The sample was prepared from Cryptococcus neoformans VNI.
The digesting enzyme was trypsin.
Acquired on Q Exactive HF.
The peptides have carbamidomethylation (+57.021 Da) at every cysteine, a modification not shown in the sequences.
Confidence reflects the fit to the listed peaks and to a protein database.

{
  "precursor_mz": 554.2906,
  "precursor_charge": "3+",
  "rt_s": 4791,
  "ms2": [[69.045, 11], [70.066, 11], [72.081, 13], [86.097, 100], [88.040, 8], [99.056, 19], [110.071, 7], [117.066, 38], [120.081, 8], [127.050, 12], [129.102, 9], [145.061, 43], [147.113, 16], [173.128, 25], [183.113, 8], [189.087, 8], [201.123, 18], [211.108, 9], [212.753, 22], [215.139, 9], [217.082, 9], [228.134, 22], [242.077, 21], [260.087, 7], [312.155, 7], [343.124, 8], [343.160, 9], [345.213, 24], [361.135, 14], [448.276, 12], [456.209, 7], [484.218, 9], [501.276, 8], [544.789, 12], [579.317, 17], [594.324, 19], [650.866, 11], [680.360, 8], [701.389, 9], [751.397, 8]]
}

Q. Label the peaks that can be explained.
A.
147.113,y1 +K
345.213,y3 +PT
680.360,y6 +STF
751.397,y7 +A
501.276,y9++ +HL
544.789,y10++ +S
594.324,y11++ +V
650.866,y12++ +L
701.389,y13++ +T
145.061,b2 +GS
260.087,b3 +D
361.135,b4 +T
129.102,y1-H2O
127.050,b2-H2O
242.077,b3-H2O
343.124,b4-H2O
456.209,b5-H2O
117.066,a2
189.087,ST internal
215.139,TL internal
217.082,DT internal
70.066,immonium P
72.081,immonium V
86.097,immonium L/I
88.040,immonium D
110.071,immonium H
120.081,immonium F

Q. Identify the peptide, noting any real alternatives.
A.
* GSDTLVSHLASTFPTK (high)

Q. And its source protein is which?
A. Dienelactone hydrolase domain-containing protein (CNAG_04443, J9VSC3), residues 135 to 150.

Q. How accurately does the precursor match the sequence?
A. Calculation gives m/z 554.2895, hence an error of +1.9 ppm.

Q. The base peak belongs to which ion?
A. m/z 86.097 is due to immonium L/I, that is, the immonium ion of leucine or isoleucine.

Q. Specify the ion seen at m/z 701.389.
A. What appears at m/z 701.389 is y13++, namely the last 13 residues (TLVSHLASTFPTK), charge 2+.